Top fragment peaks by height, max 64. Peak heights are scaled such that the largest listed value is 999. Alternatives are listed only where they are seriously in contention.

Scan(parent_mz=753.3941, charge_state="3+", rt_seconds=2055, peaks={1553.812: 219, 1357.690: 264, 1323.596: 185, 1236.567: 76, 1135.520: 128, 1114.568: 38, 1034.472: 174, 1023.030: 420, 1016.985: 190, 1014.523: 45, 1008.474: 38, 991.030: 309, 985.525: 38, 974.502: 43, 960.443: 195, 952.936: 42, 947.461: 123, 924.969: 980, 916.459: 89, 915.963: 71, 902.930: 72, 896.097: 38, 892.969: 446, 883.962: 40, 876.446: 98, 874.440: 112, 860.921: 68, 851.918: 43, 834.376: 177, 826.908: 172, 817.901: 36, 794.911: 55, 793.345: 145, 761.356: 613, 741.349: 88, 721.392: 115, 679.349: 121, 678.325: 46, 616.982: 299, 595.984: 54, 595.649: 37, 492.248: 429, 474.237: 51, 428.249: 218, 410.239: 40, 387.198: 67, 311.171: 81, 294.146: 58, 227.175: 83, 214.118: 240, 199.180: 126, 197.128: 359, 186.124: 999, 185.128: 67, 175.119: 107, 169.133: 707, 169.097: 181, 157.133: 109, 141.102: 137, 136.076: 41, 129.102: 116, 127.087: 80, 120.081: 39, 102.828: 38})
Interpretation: NVPVPVYC[Carbamidomethyl]RPLVEKDPTM[Oxidation]K, fairly high
Mods: carbamidomethylation on C8 and oxidation on M18 | Calculated monoisotopic mass: 2257.1599 Da | Precursor mass error: +0.3 ppm | Bonds covered: 7 of 18 | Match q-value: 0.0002 | Protein match: C-Jun-amino-terminal kinase-interacting protein 3 (MAPK8IP3, Q9UPT6) | Residues whose order the peaks leave open: N1-V2, Y7-D15, P16-T17, M18-K19
Peaks accounted for:
186.124,a2
924.969,y15^2
892.969,y15-CH4SO^2
492.248,y4
1023.030,y17^2
991.030,y17-CH4SO^2
214.118,b2
428.249,y4-CH4SO
826.908,y13^2
129.102,y1-H2O
876.446,y14^2
916.459,y15-NH3^2
311.171,b3
915.963,y15-H2O^2
294.146,y2
794.911,y13-CH4SO^2
474.237,y4-H2O
1014.523,y17-NH3^2
974.502,y16^2
136.076,immonium Y
410.239,b4
883.962,b15^2
817.901,y13-H2O^2

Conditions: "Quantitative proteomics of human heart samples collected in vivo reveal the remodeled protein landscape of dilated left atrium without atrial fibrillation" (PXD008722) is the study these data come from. Material from Homo sapiens was analysed. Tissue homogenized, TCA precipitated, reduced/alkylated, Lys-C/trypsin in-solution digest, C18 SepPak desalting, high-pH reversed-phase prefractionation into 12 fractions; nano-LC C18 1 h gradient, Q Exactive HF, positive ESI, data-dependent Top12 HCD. Recorded for this sample: material: right atrium biopsy; clinical group: mitral valve regurgitation; fraction: 12. The proteins were cleaved with trypsin. Fragmentation was carried out by HCD.